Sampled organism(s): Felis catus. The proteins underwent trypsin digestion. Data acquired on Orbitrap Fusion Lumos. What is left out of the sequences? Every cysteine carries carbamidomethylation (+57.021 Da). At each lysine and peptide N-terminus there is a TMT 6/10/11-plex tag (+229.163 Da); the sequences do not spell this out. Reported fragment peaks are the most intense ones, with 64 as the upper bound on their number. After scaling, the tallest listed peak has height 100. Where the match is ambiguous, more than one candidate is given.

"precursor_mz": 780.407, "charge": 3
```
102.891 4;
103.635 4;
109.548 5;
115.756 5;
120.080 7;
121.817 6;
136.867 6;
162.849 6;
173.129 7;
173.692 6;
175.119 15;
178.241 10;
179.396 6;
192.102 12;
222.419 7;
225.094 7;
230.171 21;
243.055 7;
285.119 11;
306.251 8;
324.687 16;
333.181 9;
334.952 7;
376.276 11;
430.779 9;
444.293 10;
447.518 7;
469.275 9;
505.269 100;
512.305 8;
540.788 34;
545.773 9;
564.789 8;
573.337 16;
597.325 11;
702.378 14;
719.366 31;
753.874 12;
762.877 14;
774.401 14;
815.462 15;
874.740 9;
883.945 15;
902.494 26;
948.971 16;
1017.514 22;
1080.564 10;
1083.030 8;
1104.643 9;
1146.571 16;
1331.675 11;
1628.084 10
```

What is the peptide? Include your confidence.
FRDFVDALEDSLEEVAVR
Certainty: high, 99%

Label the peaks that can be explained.
175.12 [y_1] | 444.29 [y_4] | 573.34 [y_5] | 702.38 [y_6] | 815.46 [y_7] | 902.49 [y_8] | 1017.51 [y_9] | 1146.57 [y_10] | 324.69 [b_3^2] | 505.27 [b_6^2] | 1080.56 [b_7] | 540.79 [b_7^2] | 597.33 [b_8^2] | 719.37 [b_10^2] | 762.88 [b_11^2] | 883.95 [b_13^2] | 753.87 [b_11-H2O^2] | 774.40 [p-H2O^3] | 120.08 [immonium F] | 230.17 [cleaved tag]

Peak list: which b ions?
b3, b6, b7, b8, b10, b11 and b13.

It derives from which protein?
PBX homeobox interacting protein 1 (PBXIP1, A0ABI7YV30), residues 696 to 713.